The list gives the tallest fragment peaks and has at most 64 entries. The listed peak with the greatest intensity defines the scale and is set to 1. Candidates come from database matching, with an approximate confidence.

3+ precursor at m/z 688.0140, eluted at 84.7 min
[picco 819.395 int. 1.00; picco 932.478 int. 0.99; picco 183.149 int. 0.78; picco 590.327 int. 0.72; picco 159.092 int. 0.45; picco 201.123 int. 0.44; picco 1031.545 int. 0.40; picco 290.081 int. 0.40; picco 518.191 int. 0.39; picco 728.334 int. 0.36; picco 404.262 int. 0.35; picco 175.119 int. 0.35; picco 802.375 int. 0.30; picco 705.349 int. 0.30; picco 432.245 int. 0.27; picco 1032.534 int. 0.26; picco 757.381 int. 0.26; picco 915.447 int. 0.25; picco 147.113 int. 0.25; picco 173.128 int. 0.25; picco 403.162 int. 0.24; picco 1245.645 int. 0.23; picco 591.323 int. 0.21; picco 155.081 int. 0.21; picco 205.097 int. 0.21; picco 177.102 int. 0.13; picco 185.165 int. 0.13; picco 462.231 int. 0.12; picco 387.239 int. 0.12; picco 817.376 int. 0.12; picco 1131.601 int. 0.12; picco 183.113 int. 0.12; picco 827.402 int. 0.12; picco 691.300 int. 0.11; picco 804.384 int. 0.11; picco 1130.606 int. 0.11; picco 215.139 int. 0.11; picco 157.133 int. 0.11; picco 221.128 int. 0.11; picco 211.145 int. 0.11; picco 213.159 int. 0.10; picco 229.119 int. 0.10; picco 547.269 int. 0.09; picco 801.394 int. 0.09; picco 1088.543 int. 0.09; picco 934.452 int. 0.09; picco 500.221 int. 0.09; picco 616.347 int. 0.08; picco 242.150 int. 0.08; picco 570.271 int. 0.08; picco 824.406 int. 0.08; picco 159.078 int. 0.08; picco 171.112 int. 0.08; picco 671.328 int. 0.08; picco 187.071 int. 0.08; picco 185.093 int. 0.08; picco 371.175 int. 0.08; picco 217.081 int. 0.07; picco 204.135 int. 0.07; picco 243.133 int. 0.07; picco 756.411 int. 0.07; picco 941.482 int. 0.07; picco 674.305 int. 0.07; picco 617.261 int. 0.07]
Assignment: FGPIC(cam)EIDVVLNDGETRK
Est. probability: 0.99
Modified residues: carbamidomethylation on C5
Calculated mass: 2061.0201 Da
Mass error: +0.0 ppm
Explained intensity: 66%
Neutral mass: 2061.020 Da
Residues the ladder does not order: F1-G2, P3-I4, C5-I7, G14-E15, T16-R17
Peak assignments:
[picco 819.395 int. 1.00 "y7"; picco 932.478 int. 0.99 "y8"; picco 183.149 int. 0.78 "internal PI-CO"; picco 590.327 int. 0.72 "y5"; picco 159.092 int. 0.45 "unknown"; picco 201.123 int. 0.44 "internal ID-CO"; picco 1031.545 int. 0.40 "y9"; picco 290.081 int. 0.40 "internal C(cam)E"; picco 518.191 int. 0.39 "internal C(cam)EID"; picco 728.334 int. 0.36 "unknown"; picco 404.262 int. 0.35 "y3"; picco 175.119 int. 0.35 "unknown"; picco 802.375 int. 0.30 "y7-NH3"; picco 705.349 int. 0.30 "y6"; picco 432.245 int. 0.27 "unknown"; picco 1032.534 int. 0.26 "unknown"; picco 757.381 int. 0.26 "unknown"; picco 915.447 int. 0.25 "y8-NH3"; picco 147.113 int. 0.25 "y1"; picco 173.128 int. 0.25 "unknown"; picco 403.162 int. 0.24 "internal IC(cam)E"; picco 1245.645 int. 0.23 "y11"; picco 591.323 int. 0.21 "unknown"; picco 155.081 int. 0.21 "internal GP"; picco 205.097 int. 0.21 "b2"; picco 177.102 int. 0.13 "a2"; picco 185.165 int. 0.13 "internal VL-CO"; picco 462.231 int. 0.12 "unknown"; picco 387.239 int. 0.12 "y3-NH3"; picco 817.376 int. 0.12 "unknown"; picco 1131.601 int. 0.12 "y10 M+1"; picco 183.113 int. 0.12 "unknown"; picco 827.402 int. 0.12 "unknown"; picco 691.300 int. 0.11 "unknown"; picco 804.384 int. 0.11 "unknown"; picco 1130.606 int. 0.11 "y10"; picco 215.139 int. 0.11 "internal EI-CO"; picco 157.133 int. 0.11 "unknown"; picco 221.128 int. 0.11 "unknown"; picco 211.145 int. 0.11 "internal PI"; picco 213.159 int. 0.10 "internal VL"; picco 229.119 int. 0.10 "internal ID"; picco 547.269 int. 0.09 "unknown"; picco 801.394 int. 0.09 "y7-H2O"; picco 1088.543 int. 0.09 "unknown"; picco 934.452 int. 0.09 "unknown"; picco 500.221 int. 0.09 "unknown"; picco 616.347 int. 0.08 "unknown"; picco 242.150 int. 0.08 "unknown"; picco 570.271 int. 0.08 "unknown"; picco 824.406 int. 0.08 "y14++"; picco 159.078 int. 0.08 "internal GE-CO"; picco 171.112 int. 0.08 "unknown"; picco 671.328 int. 0.08 "unknown"; picco 187.071 int. 0.08 "internal GE"; picco 185.093 int. 0.08 "unknown"; picco 371.175 int. 0.08 "internal PIC(cam)"; picco 217.081 int. 0.07 "unknown"; picco 204.135 int. 0.07 "unknown"; picco 243.133 int. 0.07 "internal EI"; picco 756.411 int. 0.07 "unknown"; picco 941.482 int. 0.07 "unknown"; picco 674.305 int. 0.07 "unknown"; picco 617.261 int. 0.07 "unknown"]

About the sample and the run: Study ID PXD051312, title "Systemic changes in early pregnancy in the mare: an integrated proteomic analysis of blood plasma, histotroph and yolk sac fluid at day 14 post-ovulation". The material is from Equus caballus. Digested with trypsin. MS/MS fragmentation: HCD.